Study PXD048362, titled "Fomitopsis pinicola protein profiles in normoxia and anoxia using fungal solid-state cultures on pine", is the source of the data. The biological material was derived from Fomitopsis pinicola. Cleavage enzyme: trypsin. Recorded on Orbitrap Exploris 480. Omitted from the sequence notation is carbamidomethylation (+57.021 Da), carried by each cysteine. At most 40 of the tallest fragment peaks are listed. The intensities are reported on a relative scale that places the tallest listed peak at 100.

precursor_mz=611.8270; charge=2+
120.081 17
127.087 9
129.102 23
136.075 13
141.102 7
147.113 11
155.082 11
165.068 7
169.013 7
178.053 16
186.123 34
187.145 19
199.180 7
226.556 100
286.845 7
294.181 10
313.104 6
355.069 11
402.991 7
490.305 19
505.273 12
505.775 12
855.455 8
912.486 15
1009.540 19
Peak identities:
147.11  y1
294.18  y2
490.31  y4
855.46  y7
912.49  y8
1009.54  y9
505.27  y9²⁺
129.10  y1-H2O
186.12  a2
120.08  imm(F)
136.08  imm(Y)
505.78  y9²⁺ 13C
Best candidate: NVPGYTTPVFK (confidence 99%)
PTMs: none | Molecular formula: C58H87N13O16 | Monoisotopic mass: 1221.6394 Da | Measured neutral mass: 1221.639 Da